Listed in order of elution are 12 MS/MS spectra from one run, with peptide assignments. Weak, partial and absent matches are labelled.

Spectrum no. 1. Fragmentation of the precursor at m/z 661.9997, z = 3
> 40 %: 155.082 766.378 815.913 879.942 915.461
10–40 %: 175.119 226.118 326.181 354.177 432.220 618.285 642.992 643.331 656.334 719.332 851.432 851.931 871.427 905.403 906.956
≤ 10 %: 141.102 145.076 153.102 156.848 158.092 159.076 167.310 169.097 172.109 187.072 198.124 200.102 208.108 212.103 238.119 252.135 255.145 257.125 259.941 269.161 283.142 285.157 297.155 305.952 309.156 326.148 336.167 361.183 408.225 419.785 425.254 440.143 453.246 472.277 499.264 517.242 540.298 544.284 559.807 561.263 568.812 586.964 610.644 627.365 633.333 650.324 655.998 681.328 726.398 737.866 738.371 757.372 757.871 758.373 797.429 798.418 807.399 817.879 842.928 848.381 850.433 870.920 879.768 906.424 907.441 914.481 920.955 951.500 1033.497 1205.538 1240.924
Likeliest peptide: GPAGAPGLRGDKGETGEAGER isolated at M+2
Confidence in the match: 0.99
Chemical formula: C80H132N28O31
Precursor neutral mass: 1982.977 Da (M+2 peak)
Residues whose order the peaks leave open: G1-P2, G10-D11, G19-E20
Assignments: 155.082: b2+ | 158.092: y1-NH3+ | 175.119: y1+ | 198.124: a3+ | 200.102: int(AGA) | 208.108: b3-H2O+ | 226.118: b3+ | 255.145: a4+ | 283.142: b4+ | 297.155: int(PAGA) | 326.181: a5+ | 336.167: b5-H2O+ | 354.177: b5+ | 361.183: y3+ | 432.220: y4+ | 561.263: y5+ | 618.285: y6+ | 681.328: y13++ | 719.332: y7+ | 737.866: y14++ | 738.371: y14++ isotope | 757.372: y15-H2O++ | 757.871: y15-NH3++ | 758.373: y15-NH3++ isotope | 766.378: y15++ | 848.381: y8+ | 905.403: y9+ | 1033.497: y10+ | 1205.538: y12+

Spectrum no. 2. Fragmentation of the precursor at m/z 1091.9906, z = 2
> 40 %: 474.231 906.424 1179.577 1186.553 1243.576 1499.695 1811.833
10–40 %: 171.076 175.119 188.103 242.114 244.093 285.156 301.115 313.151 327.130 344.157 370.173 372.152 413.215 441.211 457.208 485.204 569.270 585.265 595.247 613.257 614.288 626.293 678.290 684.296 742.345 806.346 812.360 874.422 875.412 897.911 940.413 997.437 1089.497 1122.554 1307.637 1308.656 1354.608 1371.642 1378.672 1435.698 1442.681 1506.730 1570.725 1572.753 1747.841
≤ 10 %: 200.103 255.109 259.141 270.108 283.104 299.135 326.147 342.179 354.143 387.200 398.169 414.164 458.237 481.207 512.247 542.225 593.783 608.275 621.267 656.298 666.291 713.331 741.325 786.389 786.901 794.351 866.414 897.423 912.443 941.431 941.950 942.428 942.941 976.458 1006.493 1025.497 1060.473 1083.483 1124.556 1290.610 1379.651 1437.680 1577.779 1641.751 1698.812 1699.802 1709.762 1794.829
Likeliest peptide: GDAGAP[Oxidation]GAPGSQGAPGLQGM[Oxidation]P[Oxidation]GER
Confidence in the match: 0.75
Other possibilities: another sequence or form, 0.25
Precursor neutral mass: 2181.967 Da
Assignments: 175.119: y1+ | 200.103: int(AGA) | 242.114: int(GAP[Oxidation]) | 244.093: b3+ | 283.104: b4-H2O+ | 299.135: int(GAP[Oxidation]G) | 301.115: b4+ | 313.151: int(AGAP[Oxidation]) | 344.157: y3-NH3+ | 354.143: b5-H2O+ | 370.173: int(PGSQ) | 372.152: b5+ | 457.208: y4-NH3+ | 474.231: y4+ | 485.204: b6+ | 542.225: b7+ | 585.265: a8+ | 595.247: b8-H2O+ | 613.257: b8+ | 614.288: y6-CH4SO+ | 621.267: y5+ | 678.290: y6+ | 742.345: y7-CH4SO+ | 806.346: y7+ | 874.422: y19-CH4SO++ | 897.423: y19-H2O++ | 897.911: y19-NH3++ | 906.424: y19++ | 941.950: y20++ | 976.458: y9+ | 1083.483: precursor-NH3++ | 1506.730: y16-CH4SO+ | 1570.725: y16+ | 1577.779: y17-CH4SO+ | 1641.751: y17+ | 1698.812: y18+ | 1699.802: y18+ isotope | 1709.762: b20+ | 1747.841: y19-CH4SO+ | 1794.829: y19-NH3+ | 1811.833: y19+

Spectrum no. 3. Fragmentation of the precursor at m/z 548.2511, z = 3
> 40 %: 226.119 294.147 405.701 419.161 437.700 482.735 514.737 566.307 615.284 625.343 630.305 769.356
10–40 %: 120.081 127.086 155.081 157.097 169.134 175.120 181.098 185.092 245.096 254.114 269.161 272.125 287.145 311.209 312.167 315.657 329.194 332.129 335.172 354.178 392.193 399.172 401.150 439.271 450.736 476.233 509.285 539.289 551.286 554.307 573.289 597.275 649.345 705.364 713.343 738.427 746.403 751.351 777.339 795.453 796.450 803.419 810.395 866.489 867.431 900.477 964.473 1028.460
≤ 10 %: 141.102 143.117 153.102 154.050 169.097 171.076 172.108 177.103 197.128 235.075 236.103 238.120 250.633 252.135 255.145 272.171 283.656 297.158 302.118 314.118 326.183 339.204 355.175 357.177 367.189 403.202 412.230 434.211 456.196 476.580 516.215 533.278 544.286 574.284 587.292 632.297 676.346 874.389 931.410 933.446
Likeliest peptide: SP[Oxidation]AM[Oxidation]PVPGPM[Oxidation]GPM[Oxidation]GPR
Confidence in the match: 0.65
Other possibilities: SP[Oxidation]AM[Oxidation]PVPGPM[Oxidation]GP[Oxidation]MGPR, 0.05; another sequence or form, 0.30
Precursor neutral mass: 1641.731 Da
Assignments under the best match: 175.120: y1+ | 252.135: int(PGP) | 254.114: b3-H2O+ | 255.145: y2-NH3+ | 272.125: b3+ | 272.171: y2+ | 283.656: y6-CH4SO++ | 287.145: y5++ | 302.118: int(GPM[Oxidation]) | 312.167: y3-NH3+ | 315.657: y6++ | 329.194: y3+ | 332.129: int(P[Oxidation]AM[Oxidation]) | 399.172: int(PGPM[Oxidation]) | 401.150: b4-H2O+ | 405.701: y8-CH4SO++ | 412.230: y4-CH4SO+ | 419.161: b4+ | 437.700: y8++ | 456.196: int(PGPM[Oxidation]G) | 476.233: y4+ | 482.735: y10-CH4SO++ | 509.285: y5-CH4SO+ | 514.737: y10++ | 516.215: b5+ | 551.286: b6-CH4SO+ | 566.307: y6-CH4SO+ | 573.289: y5+ | 597.275: b6-H2O+ | 615.284: b6+ | 630.305: y6+ | 713.343: y7-CH4SO+ | 751.351: b8-H2O+ | 769.356: b8+ | 777.339: y7+ | 810.395: y8-CH4SO+ | 874.389: y8+ | 931.410: y9+ | 964.473: y10-CH4SO+ | 1028.460: y10+

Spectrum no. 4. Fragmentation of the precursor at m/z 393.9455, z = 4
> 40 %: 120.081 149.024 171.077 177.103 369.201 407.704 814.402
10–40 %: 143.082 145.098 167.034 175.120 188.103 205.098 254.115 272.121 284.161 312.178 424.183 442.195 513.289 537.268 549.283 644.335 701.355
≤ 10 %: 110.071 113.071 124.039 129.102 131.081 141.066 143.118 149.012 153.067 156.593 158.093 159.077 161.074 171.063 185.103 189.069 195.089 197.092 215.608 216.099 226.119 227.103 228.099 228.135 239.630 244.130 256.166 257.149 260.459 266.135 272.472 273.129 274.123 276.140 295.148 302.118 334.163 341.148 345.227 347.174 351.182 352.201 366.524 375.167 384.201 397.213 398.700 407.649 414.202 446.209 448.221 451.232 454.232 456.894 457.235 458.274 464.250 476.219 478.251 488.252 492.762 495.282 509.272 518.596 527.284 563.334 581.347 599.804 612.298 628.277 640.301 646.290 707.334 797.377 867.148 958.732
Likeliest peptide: GFP[Oxidation]GTP[Oxidation]GLP[Oxidation]GM[Oxidation]KGHR
Confidence in the match: 0.70
Other possibilities: another sequence or form, 0.30
Precursor neutral mass: 1571.753 Da
Assignments: 110.071: immonium H | 120.081: immonium F | 131.081: int(GT-CO) | 141.066: int(GT-H2O) | 143.082: int(P[Oxidation]G-CO) | 156.593: y2++ | 158.093: y1-NH3+ | 159.077: int(GT) | 171.077: int(P[Oxidation]G) | 175.120: y1+ | 177.103: a2+ | 185.103: y3++ | 195.089: int(GH) | 205.098: b2+ | 276.140: int(M[Oxidation]K) | 284.161: int(P[Oxidation]GL) | 295.148: y2-NH3+ | 312.178: y2+ | 347.174: a4+ | 351.182: y6++ | 366.524: y10+++ | 369.201: y3+ | 375.167: b4+ | 397.213: int(P[Oxidation]GLP[Oxidation]) | 407.704: y7++ | 442.195: int(P[Oxidation]GTP[Oxidation]G) | 446.209: int(P[Oxidation]GM[Oxidation]K) | 448.221: a5+ | 454.232: int(P[Oxidation]GLP[Oxidation]G) | 456.894: y13+++ | 464.250: y8++ | 476.219: b5+ | 492.762: y9++ | 549.283: y10++ | 599.804: y11++ | 628.277: b7-H2O+ | 644.335: y5+ | 646.290: b7+ | 701.355: y6+ | 797.377: y7-NH3+ | 814.402: y7+

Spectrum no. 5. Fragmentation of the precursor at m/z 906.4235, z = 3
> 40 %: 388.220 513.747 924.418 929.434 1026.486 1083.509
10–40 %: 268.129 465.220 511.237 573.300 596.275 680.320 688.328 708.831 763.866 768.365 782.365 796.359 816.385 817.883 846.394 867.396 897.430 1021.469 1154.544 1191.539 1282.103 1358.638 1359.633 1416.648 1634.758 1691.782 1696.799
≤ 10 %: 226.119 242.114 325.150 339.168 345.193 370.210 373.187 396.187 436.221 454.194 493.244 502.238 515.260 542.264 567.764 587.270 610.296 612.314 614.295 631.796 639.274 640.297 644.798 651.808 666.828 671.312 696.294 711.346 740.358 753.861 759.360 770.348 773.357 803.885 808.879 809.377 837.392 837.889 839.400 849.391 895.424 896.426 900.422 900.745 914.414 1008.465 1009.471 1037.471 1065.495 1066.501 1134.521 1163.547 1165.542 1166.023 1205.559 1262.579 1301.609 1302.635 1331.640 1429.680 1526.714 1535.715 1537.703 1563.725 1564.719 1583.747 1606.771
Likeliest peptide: GPP[Oxidation]GERGEAGPP[Oxidation]GPAGFAGPP[Oxidation]GADGQP[Oxidation]GAK
Confidence in the match: 0.70
Other possibilities: another sequence or form, 0.30
Precursor neutral mass: 2716.249 Da
Assignments: 226.119: int(AGP) | 242.114: int(QP[Oxidation]) | 268.129: b3+ | 325.150: b4+ | 339.168: int(AGPP[Oxidation]) | 370.210: y4-H2O+ | 373.187: int(PAGF) | 388.220: y4+ | 396.187: int(P[Oxidation]GPAG) | 436.221: int(PP[Oxidation]GPA) | 454.194: b5+ | 465.220: y10++ | 493.244: int(PP[Oxidation]GPAG) | 502.238: b11-H2O++ | 511.237: b11++ | 513.747: y11++ | 542.264: y12++ | 567.764: b12++ | 573.300: y6+ | 587.270: b13-H2O++ | 596.275: b13++ | 610.296: b6+ | 644.798: b14++ | 680.320: b15++ | 688.328: y7+ | 708.831: b16++ | 759.360: y8+ | 763.866: y17++ | 768.365: a8+ | 773.357: b17-H2O++ | 782.365: b17++ | 796.359: b8+ | 808.879: b18-H2O++ | 809.377: b18-NH3++ | 816.385: y9+ | 817.883: b18++ | 837.392: b19-H2O++ | 837.889: b19-H2O++ isotope | 839.400: a9+ | 846.394: b19++ | 849.391: b9-H2O+ | 867.396: b9+ | 896.426: a10+ | 897.430: y20++ | 900.422: precursor-H2O+++ | 900.745: precursor-NH3+++ | 924.418: b10+ | 929.434: y10+ | 1021.469: b11+ | 1026.486: y11+ | 1065.495: y12-H2O+ | 1066.501: y12-H2O+ isotope | 1083.509: y12+ | 1134.521: b12+ | 1154.544: y13+ | 1163.547: a13+ | 1191.539: b13+ | 1282.103: y28++ | 1301.609: y14+ | 1331.640: a15+ | 1358.638: y15+ | 1359.633: b15+ | 1416.648: b16+ | 1429.680: y16+ | 1526.714: y17+ | 1563.725: b17+ | 1564.719: b17+ isotope | 1583.747: y18+ | 1606.771: a18+ | 1634.758: b18+ | 1691.782: b19+ | 1696.799: y19+

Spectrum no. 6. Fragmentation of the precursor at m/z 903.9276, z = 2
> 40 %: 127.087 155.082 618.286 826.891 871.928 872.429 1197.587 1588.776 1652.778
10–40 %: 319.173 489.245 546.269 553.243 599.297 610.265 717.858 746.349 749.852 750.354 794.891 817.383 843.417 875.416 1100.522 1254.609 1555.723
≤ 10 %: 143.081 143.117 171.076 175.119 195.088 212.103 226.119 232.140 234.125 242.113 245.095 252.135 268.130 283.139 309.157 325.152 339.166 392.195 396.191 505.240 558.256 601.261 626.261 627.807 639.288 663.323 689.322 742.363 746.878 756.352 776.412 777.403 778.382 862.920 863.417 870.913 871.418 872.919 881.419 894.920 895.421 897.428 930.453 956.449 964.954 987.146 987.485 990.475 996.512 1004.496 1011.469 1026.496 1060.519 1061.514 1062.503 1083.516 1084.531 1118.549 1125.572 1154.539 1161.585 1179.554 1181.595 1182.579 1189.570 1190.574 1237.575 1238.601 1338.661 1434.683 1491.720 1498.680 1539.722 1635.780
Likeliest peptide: GPPGPM[Oxidation]GPP[Oxidation]GLAGAP[Oxidation]GESGR
Confidence in the match: 0.60
Other possibilities: GPPGP[Oxidation]MGPP[Oxidation]GLAGAP[Oxidation]GESGR, 0.15; another sequence or form, 0.25
Precursor neutral mass: 1805.841 Da
Assignments under the best match: 127.087: a2+ | 143.081: int(P[Oxidation]G-CO) | 155.082: b2+ | 171.076: int(P[Oxidation]G) | 175.119: y1+ | 232.140: y2+ | 234.125: b3-H2O+ | 242.113: int(GAP[Oxidation]) | 245.095: int(PM[Oxidation]) | 252.135: b3+ | 268.130: int(GPP[Oxidation]) | 309.157: b4+ | 319.173: y3+ | 325.152: int(GPP[Oxidation]G) | 489.245: b6-CH4SO+ | 505.240: y5+ | 546.269: b7-CH4SO+ | 553.243: b6+ | 599.297: y13++ | 601.261: y6-NH3+ | 610.265: b7+ | 618.286: y6+ | 627.807: y14++ | 689.322: y7+ | 717.858: y16-CH4SO++ | 746.349: y8+ | 749.852: y16++ | 750.354: y16++ isotope | 794.891: y18-CH4SO++ | 817.383: y9+ | 826.891: y18++ | 843.417: y19-CH4SO++ | 871.928: precursor-CH4SO++ | 872.429: precursor-CH4SO++ isotope | 875.416: y19++ | 894.920: precursor-H2O++ | 895.421: precursor-NH3++ | 987.485: y11+ | 990.475: b11+ | 1061.514: b12+ | 1083.516: y12-NH3+ | 1100.522: y12+ | 1125.572: b14-CH4SO+ | 1189.570: b14+ | 1190.574: b14+ isotope | 1197.587: y13+ | 1237.575: y14-NH3+ | 1254.609: y14+ | 1491.720: y17-CH4SO+ | 1555.723: y17+ | 1588.776: y18-CH4SO+ | 1652.778: y18+

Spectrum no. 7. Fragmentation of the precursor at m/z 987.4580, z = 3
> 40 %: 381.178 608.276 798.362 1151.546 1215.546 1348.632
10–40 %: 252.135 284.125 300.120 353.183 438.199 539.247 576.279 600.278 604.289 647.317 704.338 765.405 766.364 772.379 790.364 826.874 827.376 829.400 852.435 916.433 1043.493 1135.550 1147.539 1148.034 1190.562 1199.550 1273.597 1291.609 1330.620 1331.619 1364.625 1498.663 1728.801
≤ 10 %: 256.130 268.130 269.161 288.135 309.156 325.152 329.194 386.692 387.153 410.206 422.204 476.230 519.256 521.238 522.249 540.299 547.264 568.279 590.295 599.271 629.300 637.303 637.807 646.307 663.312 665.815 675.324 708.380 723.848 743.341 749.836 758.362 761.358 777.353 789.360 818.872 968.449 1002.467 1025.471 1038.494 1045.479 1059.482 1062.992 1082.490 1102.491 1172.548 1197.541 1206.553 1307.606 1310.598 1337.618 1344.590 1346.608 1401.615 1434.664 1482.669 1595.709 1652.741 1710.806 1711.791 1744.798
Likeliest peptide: GPPGPPGSSGPQGFTGPPGEPGEAGSSGPMGPR isolated at M+3
Confidence in the match: 0.90
Chemical formula: C126H189N37O44S
Precursor neutral mass: 2959.352 Da (M+3 peak)
Residues whose order the peaks leave open: G1-P3, P5-S8, S9-T15, P18-E20, A24-M30, G31-R33
Assignments: 252.135: b3+ | 309.156: b4+ | 329.194: y3+ | 600.278: y13++ | 629.300: b8-H2O+ | 647.317: b8+ | 790.364: y17++ | 818.872: y18++ | 916.433: y10+ | 1045.479: y11+ | 1102.491: y12+ | 1199.550: y13+ | 1482.669: y16+

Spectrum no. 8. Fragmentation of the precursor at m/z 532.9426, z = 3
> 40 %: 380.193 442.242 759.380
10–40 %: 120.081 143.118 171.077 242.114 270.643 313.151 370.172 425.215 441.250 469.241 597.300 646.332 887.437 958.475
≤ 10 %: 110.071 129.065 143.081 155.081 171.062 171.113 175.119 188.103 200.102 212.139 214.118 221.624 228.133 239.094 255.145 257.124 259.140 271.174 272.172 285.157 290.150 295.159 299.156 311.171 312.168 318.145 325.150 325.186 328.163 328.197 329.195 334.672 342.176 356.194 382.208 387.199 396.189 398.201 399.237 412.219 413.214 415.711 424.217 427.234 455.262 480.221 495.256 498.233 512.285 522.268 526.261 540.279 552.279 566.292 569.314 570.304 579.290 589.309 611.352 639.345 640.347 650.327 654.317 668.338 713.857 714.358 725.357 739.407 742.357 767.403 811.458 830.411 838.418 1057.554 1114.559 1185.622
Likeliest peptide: GLPGSAGVAGAP[Oxidation]GFP[Oxidation]GPR
Confidence in the match: 0.90
Chemical formula: C70H109N21O22
Precursor mass error: +0.2 ppm
Precursor neutral mass: 1595.806 Da
Residues whose order the peaks leave open: G1-L2, P3-G4
Assignments: 120.081: immonium F | 129.065: int(AG) | 143.081: int(P[Oxidation]G-CO) | 143.118: a2+ | 155.081: int(PG) | 171.077: int(P[Oxidation]G) | 171.113: b2+ | 175.119: y1+ | 200.102: int(AGA) | 221.624: y4++ | 228.133: int(AGV) | 242.114: int(PGS) | 255.145: y2-NH3+ | 272.172: y2+ | 285.157: int(GVAG) | 295.159: y5++ | 312.168: y3-NH3+ | 313.151: int(PGSA) | 318.145: int(P[Oxidation]GF) | 325.186: b4+ | 329.195: y3+ | 370.172: int(PGSAG) | 380.193: y7++ | 412.219: b5+ | 415.711: y8++ | 425.215: y4-NH3+ | 442.242: y4+ | 469.241: int(PGSAGV) | 512.285: a7+ | 522.268: b7-H2O+ | 540.279: b7+ | 589.309: y5+ | 611.352: a8+ | 639.345: b8+ | 646.332: y6+ | 713.857: y16++ | 714.358: y16++ isotope | 739.407: a10+ | 742.357: y7-NH3+ | 759.380: y7+ | 767.403: b10+ | 830.411: y8+ | 887.437: y9+ | 958.475: y10+ | 1057.554: y11+ | 1114.559: y12+

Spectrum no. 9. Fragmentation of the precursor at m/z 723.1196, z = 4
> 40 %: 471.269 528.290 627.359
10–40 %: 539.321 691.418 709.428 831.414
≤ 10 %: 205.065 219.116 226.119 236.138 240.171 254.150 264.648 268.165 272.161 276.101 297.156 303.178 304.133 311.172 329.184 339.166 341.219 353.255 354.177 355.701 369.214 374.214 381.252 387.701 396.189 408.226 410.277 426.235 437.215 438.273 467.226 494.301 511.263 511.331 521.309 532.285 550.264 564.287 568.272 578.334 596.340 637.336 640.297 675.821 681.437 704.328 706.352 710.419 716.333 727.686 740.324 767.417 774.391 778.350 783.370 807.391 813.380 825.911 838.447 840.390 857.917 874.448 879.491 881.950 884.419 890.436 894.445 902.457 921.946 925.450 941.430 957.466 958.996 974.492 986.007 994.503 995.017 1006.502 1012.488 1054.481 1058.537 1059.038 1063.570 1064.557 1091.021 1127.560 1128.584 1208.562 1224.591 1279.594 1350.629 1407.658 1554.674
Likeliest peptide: no reliable match
Precursor neutral mass: 2888.449 Da

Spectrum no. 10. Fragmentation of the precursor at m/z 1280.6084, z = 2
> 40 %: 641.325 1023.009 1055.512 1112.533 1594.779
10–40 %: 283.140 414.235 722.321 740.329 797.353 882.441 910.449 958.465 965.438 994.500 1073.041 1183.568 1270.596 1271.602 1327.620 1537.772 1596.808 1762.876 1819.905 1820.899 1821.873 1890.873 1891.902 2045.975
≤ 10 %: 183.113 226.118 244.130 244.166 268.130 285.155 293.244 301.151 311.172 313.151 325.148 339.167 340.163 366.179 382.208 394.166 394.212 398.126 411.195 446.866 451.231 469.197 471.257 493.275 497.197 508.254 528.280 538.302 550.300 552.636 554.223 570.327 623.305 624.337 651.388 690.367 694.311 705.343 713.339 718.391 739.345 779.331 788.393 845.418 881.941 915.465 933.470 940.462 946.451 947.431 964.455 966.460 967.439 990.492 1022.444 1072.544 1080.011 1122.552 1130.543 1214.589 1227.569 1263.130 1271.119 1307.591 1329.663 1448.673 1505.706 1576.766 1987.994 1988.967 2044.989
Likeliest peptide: unidentified
Precursor neutral mass: 2559.202 Da

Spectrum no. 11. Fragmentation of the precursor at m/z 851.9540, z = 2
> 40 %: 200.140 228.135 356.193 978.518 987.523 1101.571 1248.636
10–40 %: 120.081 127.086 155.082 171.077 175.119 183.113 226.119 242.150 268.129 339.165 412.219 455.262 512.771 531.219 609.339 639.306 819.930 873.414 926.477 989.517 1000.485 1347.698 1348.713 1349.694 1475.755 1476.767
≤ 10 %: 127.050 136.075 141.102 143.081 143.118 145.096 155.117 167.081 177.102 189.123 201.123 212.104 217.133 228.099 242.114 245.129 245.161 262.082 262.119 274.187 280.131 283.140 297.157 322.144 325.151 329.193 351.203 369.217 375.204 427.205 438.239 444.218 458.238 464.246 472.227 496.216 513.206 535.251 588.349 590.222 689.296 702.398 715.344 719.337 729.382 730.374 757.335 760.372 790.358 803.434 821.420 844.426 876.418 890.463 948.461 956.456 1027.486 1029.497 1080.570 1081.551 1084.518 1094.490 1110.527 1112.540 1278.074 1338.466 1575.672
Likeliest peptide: NIQVFNPSTNSLNVR
Confidence in the match: 0.90
Chemical formula: C73H119N23O24
Precursor mass error: +8.0 ppm
Precursor neutral mass: 1701.893 Da
Residues whose order the peaks leave open: N1-I2, S11-N13
Assignments: 120.081: immonium F | 175.119: y1+ | 183.113: int(SL-H2O) | 200.140: a2+ | 201.123: int(SL) | 212.104: int(NP) | 228.135: b2+ | 242.150: int(IQ) | 262.119: int(FN) | 274.187: y2+ | 339.165: b3-NH3+ | 356.193: b3+ | 375.204: int(QVF) | 438.239: b4-NH3+ | 455.262: b4+ | 458.238: int(VFNP) | 588.349: y5+ | 702.398: y6+ | 729.382: y13-H2O++ | 803.434: y7+ | 890.463: y8+ | 987.523: y9+ | 1101.571: y10+ | 1248.636: y11+ | 1347.698: y12+ | 1348.713: y12+ isotope | 1475.755: y13+ | 1476.767: y13+ isotope

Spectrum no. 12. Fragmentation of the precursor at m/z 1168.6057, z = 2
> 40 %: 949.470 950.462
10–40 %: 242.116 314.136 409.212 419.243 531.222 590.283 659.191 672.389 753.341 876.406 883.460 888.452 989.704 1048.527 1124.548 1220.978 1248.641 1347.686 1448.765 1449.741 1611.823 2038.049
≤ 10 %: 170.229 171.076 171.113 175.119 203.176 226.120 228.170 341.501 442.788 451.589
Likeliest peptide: GLQPDTLYTVSLVPVYAEGEGK
Confidence in the match: 0.90
Chemical formula: C106H166N24O35
Precursor mass error: +0.9 ppm
Precursor neutral mass: 2335.197 Da
Residues whose order the peaks leave open: G1-L2, P4-L7, T9-V10, S11-L12, P14-V15, A17-K22
Assignments: 171.113: b2+ | 226.120: int(QP) | 314.136: int(PDT) | 590.283: y6+ | 753.341: y7+ | 888.452: b8+ | 949.470: y9+ | 1048.527: y10+ | 1248.641: y12+ | 1448.765: y14+ | 1611.823: y15+ | 2038.049: y19+

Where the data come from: Bone powder decalcified with 0.5 M EDTA, collagen gelatinized at 80°C in ammonium bicarbonate, trypsin digestion, SDB StageTip desalting; nanoLC (EASY-nLC1000) MS/MS on Q Exactive. Sample conditions: material: bone; organism: Xiphias gladius (swordfish); extract: EDTA-decalcified, heat-gelatinized collagen, trypsin digest. Cleavage enzyme: trypsin. Precursors were fragmented using HCD; instrument: Q Exactive.